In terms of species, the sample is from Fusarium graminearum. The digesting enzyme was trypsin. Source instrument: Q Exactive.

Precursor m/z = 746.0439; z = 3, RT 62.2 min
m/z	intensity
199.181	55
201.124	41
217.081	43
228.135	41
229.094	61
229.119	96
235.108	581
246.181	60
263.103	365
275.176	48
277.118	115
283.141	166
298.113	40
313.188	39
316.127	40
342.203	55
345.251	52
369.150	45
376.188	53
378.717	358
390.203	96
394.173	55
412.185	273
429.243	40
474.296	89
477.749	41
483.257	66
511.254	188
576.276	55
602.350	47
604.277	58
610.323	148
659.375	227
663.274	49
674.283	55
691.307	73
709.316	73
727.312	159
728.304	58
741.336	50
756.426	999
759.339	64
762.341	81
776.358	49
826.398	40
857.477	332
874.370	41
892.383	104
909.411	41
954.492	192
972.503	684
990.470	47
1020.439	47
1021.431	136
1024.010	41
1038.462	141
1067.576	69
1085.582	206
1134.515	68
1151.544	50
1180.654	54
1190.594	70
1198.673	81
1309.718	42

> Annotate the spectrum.
y2: 246.181
y3: 345.251
y4: 474.296
y5: 602.350
y6: 659.375
y7: 756.426
y7++: 378.717
y8: 857.477
y8++: 429.243
y9: 972.503
y10: 1085.582
y11: 1198.673
b2: 263.103
b3: 376.188
b5: 604.277
b6: 691.307
b7: 762.341
b8: 909.411
b9: 1038.462
b10: 1151.544
y9-H2O: 954.492
y9-H2O++: 477.749
y10-H2O: 1067.576
y11-H2O: 1180.654
y12-H2O: 1309.718
b6-NH3: 674.283
b8-NH3: 892.383
b9-H2O: 1020.439
b9-NH3: 1021.431
b10-NH3: 1134.515
a2: 235.108
a5: 576.276
int. ID-CO: 201.124
int. DT: 217.081
int. LN: 228.135
int. NN: 229.094
int. ID: 229.119
int. FE: 277.118
int. PGQ: 283.141
int. NNS-H2O: 298.113
int. NNS: 316.127
int. LID: 342.203
int. FEL: 390.203
int. PGQE: 412.185
int. PGQEV: 511.254
int. PGQEVV: 610.323

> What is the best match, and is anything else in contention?
1) DFLNNSAFELIDTPGQEVVK, firm, 99%

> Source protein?
Mitochondrial acidic protein MAM33 (FUG_LOCUS244940, A0A2H3FM51, Gibberella zeae), residues 87 to 106.